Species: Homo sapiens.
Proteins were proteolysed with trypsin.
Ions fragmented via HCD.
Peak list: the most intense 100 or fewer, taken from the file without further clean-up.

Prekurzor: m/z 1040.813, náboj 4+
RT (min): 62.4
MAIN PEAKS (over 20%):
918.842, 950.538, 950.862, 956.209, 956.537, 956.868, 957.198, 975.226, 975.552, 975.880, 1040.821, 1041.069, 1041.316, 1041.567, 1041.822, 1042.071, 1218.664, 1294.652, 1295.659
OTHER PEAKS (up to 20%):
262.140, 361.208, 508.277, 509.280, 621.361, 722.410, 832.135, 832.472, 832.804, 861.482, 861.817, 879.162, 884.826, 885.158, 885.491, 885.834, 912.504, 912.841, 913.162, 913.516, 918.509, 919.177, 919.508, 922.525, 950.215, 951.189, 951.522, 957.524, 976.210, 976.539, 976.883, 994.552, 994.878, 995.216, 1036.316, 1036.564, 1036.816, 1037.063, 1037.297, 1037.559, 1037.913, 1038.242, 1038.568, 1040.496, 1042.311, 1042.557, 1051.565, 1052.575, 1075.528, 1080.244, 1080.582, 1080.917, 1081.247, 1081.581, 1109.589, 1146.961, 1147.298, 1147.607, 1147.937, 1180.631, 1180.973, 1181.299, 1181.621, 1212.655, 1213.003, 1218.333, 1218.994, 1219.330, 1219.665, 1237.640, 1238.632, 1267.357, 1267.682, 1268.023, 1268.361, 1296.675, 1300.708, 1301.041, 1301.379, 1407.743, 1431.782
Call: RPNLQQVTENLIKKYGTHFLLSATLGGEESLTIFVDK [high]
Modified residues: none
Monoisotopic mass: 4159.2317 Da
Matched intensity: 69%
From protein: BMP/retinoic acid-inducible neural-specific protein 2 (BRINP2, Q9C0B6)
Protein positions: 128-164
Measured neutral mass: 4159.223 Da
Order not shown by the fragments: R1-Y15, G16-L21, S22-A23, S30-L31, D36-K37
Fragment annotation: 262.140: y2, 361.208: y3, 508.277: y4, 509.280: y4 13C, 621.361: y5, 722.410: y6, 832.135: b21 3+, 832.472: b21 3+ 13C, 832.804: b21 3+ 13C2, 884.826: b23 3+, 885.158: b23 3+ 13C, 885.491: b23 3+ 13C2, 913.516: b15 2+, 918.509: b24 3+, 918.842: b24 3+ 13C, 919.177: b24 3+ 13C2, 919.508: b24 3+ 13C3, 922.525: y8, 956.209: b25 3+, 956.537: b25 3+ 13C, 956.868: b25 3+ 13C2, 957.198: b25 3+ 13C3, 975.226: b26 3+, 975.552: b26 3+ 13C, 975.880: b26 3+ 13C2, 976.210: b26 3+ 13C3, 1036.316: parent-H2O 4+, 1036.564: parent-NH3 4+, 1036.816: parent-NH3 4+ 13C, 1037.063: parent-NH3 4+ 13C2, 1040.821: parent 4+, 1041.069: parent 4+ 13C, 1041.316: parent 4+ 13C2, 1041.567: parent 4+ 13C3, 1051.565: y9, 1052.575: y9 13C, 1080.244: b29 3+, 1080.582: b29 3+ 13C, 1080.917: b29 3+ 13C2, 1081.247: b29 3+ 13C3, 1146.961: b31 3+, 1147.298: b31 3+ 13C, 1180.631: y10, 1218.333: b33 3+, 1218.664: b33 3+ 13C, 1218.994: b33 3+ 13C2, 1219.330: b33 3+ 13C3, 1237.640: y11, 1267.357: b34 3+, 1267.682: b34 3+ 13C, 1268.023: b34 3+ 13C2, 1268.361: b34 3+ 13C3, 1294.652: y12, 1295.659: y12 13C, 1407.743: y13